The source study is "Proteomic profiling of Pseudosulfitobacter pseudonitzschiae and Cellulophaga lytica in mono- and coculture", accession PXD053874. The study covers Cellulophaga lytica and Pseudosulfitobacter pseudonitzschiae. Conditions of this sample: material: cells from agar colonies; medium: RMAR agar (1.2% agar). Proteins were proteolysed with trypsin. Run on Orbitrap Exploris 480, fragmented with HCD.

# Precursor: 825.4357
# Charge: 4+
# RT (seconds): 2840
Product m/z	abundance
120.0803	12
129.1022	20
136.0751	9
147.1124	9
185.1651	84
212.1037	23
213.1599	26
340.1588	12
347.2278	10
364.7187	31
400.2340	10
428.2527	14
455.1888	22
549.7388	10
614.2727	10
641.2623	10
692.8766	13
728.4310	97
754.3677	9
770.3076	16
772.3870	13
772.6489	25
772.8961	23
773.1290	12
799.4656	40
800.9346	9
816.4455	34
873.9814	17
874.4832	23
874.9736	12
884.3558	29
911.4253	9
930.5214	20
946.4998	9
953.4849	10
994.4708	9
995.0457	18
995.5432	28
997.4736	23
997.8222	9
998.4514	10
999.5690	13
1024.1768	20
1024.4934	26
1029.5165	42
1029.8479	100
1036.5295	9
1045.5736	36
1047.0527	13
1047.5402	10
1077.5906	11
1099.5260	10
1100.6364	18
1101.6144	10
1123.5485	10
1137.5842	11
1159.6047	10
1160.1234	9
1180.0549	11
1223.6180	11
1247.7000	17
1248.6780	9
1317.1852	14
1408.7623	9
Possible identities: {"LVPNQDWENITELFSKHFTSIAPQGVTVK": 0.90}
PTMs: none; Monoisotopic mass: 3297.7034 Da; Share of listed intensity explained: 60%; Cleavages seen: 13 of 28; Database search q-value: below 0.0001; Source protein: Beta-Ala-His dipeptidase (Celly_1612, F0RA92); Position in protein: 334-362; Species: Cellulophaga lytica; Neutral mass: 3297.714 Da; Order taken from the database: L1-V2, P3-I10, F14-K16, S20-I21, P23-V26, T27-V28
Identified fragments: 1029.8479 y27(3+) M+1, 728.4310 y7, 185.1651 a2, 1029.5165 y27(3+), 799.4656 y8, 1045.5736 y19(2+), 364.7187 y7(2+), 995.5432 y18(2+) M+1, 213.1599 b2, 212.1037 internal PN, 874.4832 y16(2+) M+1, 455.1888 internal PNQD, 129.1022 y1-18, 930.5214 y17(2+), 1100.6364 y11, 995.0457 y18(2+), 1247.7000 y12, 873.9814 y16(2+), 770.3076 internal PNQDWE, 999.5690 y10, 692.8766 y13(2+), 120.0803 imm(F), 340.1588 internal PNQ, 400.2340 y8(2+), 347.2278 y3, 147.1124 y1